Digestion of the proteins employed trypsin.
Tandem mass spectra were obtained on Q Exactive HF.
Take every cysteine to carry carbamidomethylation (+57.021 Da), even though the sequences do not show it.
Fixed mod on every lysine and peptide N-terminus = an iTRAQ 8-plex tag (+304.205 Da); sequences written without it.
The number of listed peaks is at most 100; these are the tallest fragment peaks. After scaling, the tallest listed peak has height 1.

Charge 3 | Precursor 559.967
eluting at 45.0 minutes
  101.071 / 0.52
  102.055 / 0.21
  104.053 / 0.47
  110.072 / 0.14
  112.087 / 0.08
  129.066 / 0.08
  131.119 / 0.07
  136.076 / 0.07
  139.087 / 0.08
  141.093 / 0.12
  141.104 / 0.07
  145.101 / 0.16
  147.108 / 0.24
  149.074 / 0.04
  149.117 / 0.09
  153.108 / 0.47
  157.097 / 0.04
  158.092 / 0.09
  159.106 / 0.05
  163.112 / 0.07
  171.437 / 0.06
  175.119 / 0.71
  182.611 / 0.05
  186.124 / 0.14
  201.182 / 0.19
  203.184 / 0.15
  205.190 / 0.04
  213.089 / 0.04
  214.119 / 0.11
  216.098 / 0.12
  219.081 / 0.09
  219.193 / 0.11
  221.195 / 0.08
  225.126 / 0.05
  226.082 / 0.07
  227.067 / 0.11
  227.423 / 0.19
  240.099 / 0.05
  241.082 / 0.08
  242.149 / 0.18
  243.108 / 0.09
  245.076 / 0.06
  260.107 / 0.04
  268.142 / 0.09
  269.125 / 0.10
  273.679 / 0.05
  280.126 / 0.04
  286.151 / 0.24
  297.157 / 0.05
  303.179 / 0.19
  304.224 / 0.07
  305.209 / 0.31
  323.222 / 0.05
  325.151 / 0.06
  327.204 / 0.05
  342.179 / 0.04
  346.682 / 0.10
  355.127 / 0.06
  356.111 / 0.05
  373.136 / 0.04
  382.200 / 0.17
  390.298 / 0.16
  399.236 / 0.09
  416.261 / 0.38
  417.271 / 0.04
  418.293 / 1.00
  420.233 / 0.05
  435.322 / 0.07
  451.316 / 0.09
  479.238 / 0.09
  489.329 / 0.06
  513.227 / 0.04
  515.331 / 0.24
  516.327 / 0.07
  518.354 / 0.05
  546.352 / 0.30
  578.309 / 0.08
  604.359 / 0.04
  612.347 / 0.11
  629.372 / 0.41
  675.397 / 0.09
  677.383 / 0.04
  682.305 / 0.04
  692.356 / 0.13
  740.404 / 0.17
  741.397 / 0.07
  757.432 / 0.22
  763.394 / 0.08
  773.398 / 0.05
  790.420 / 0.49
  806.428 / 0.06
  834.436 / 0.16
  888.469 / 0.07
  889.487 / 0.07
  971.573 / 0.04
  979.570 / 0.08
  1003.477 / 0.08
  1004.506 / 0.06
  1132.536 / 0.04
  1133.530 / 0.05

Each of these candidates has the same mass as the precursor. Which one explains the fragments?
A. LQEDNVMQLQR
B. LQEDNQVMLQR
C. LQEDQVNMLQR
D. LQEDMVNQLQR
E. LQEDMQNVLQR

Answer: E
Matched b and y ions stand at 9 for A, 9 for B, 9 for C, 10 for D and 12 for E.

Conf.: 0.99
Peak identities:
- y1, 175.119
- y2, 303.179
- y3, 416.261
- y4, 515.331
- y5, 629.372
- y6, 757.432
- y7, 888.469
- y9, 1132.536
- b1, 418.293
- b2, 546.352
- b3, 675.397
- b4, 790.420
- y1-17, 158.092
- y2-17, 286.151
- y3-17, 399.236
- y5-17, 612.347
- y6-17, 740.404
- b4-17, 773.398
- a1, 390.298
- a2, 518.354
- internal NV-28, 186.124
- internal NV, 214.119
- internal ED-18, 227.067
- internal LQ, 242.149
- internal QN, 243.108
- internal ED, 245.076
- internal MQ, 260.107
- internal NVL, 327.204
- internal QNV, 342.179
- internal QED-18, 355.127
- internal QED, 373.136
- imm. Q, 101.071
- imm. E, 102.055
- imm. M, 104.053
- imm. R-17, 112.087
- y9 iso1, 1133.530